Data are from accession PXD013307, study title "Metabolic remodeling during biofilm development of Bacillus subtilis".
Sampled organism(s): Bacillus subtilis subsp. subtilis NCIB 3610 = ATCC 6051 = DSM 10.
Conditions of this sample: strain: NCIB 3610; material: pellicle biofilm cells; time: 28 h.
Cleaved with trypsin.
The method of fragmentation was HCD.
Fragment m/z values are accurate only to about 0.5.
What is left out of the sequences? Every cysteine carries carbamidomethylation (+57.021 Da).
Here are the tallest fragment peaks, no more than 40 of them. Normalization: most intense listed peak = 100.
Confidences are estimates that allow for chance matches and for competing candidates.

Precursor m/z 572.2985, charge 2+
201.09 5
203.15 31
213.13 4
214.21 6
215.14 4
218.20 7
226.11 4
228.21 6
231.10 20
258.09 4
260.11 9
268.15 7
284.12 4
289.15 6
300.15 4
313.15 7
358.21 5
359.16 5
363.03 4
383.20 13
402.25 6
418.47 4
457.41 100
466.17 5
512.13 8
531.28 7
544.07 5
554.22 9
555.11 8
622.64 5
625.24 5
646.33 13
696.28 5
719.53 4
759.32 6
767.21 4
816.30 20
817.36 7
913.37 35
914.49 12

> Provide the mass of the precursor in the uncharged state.
1142.582 Da, where the mass equals 2 times (m/z − 1.00728).

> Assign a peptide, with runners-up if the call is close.
  TEPGLDEIAAK [99%]

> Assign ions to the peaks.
[(457.41, "y9(2+)"), (913.37, "y9"), (203.15, "a2"), (816.30, "y8"), (231.10, "b2"), (646.33, "y6"), (914.49, "y9 isotope"), (531.28, "y5"), (218.20, "y2"), (817.36, "y8 isotope"), (759.32, "y7"), (289.15, "y3"), (402.25, "y4"), (201.09, "y2-17"), (300.15, "a3"), (213.13, "b2-18")]

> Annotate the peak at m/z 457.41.
What appears at m/z 457.41 is y9(2+), namely the last 9 residues (PGLDEIAAK), charge 2+.

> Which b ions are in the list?
b2.